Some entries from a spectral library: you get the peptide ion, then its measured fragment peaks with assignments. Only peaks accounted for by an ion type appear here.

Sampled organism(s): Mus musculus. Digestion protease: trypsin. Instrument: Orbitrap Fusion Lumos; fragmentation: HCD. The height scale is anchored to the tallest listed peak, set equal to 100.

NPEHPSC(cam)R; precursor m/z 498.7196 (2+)
158.091 ... 5 y1-NH3
175.120 ... 14 y1
195.076 ... 6 b2-NH3
212.102 ... 10 b2
260.124 ... 8 y4(2+)
267.110 ... 7 int. EH
319.642 ... 6 y5-H2O(2+)
324.116 ... 14 b3-NH3
328.652 ... 19 y5(2+)
341.146 ... 8 b3
441.698 ... 24 y7(2+)
490.207 ... 9 precursor-NH3(2+)
519.237 ... 100 y4
656.295 ... 52 y5
785.326 ... 12 y6
Probability: 99%

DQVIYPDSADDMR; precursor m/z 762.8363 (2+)
136.076 ... 10 Imm-Y
175.119 ... 20 y1
213.087 ... 6 int. PD
216.097 ... 6 a2
227.064 ... 7 b2-NH3
244.093 ... 100 b2
306.160 ... 40 y2
343.162 ... 57 b3
421.191 ... 7 y3
438.230 ... 5 b4-H2O
456.241 ... 6 b4
607.241 ... 4 y5
694.281 ... 23 y6
809.325 ... 7 y7
906.363 ... 67 y8
1069.421 ... 56 y9
1182.502 ... 31 y10
1281.586 ... 7 y11
Probability: 99%

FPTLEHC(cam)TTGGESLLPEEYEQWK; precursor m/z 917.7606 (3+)
120.080 ... 22 Imm-F
159.091 ... 7 Imm-W
199.108 ... 19 int. PT
217.134 ... 11 a2
227.103 ... 24 int. PE
245.128 ... 8 b2
258.108 ... 7 int. EQ
293.114 ... 7 int. EY
333.193 ... 17 y2
356.146 ... 35 int. PEE
421.173 ... 10 int. YEQ
443.240 ... 12 y3-H2O
444.226 ... 21 y3-NH3
461.252 ... 13 y3
519.213 ... 16 int. PEEY
554.753 ... 22 y8(2+)
555.255 ... 23 y8(2+) M+1
590.295 ... 15 y4
592.264 ... 12 b11-H2O(2+)
648.256 ... 20 int. PEEYE
665.792 ... 12 b12(2+)
666.292 ... 20 b12(2+) M+1
700.306 ... 31 b13-H2O(2+)
700.806 ... 37 b13-H2O(2+) M+1
709.311 ... 13 b13(2+)
709.812 ... 19 b13(2+) M+1
725.358 ... 12 b6
753.358 ... 17 y5
776.313 ... 25 int. PEEYEQ
882.399 ... 21 y6
885.395 ... 9 b7
986.438 ... 9 b8
1011.444 ... 17 y7
1087.480 ... 10 b9
1091.477 ... 7 y8-NH3
1108.495 ... 100 y8
1201.528 ... 8 b11
1221.578 ... 11 y9
1222.583 ... 12 y9 M+1
1330.577 ... 8 b12
1331.576 ... 9 b12 M+1
1399.600 ... 15 b13-H2O
1400.596 ... 20 b13-H2O M+1
1417.608 ... 10 b13
1418.607 ... 14 b13 M+1
Probability: 99%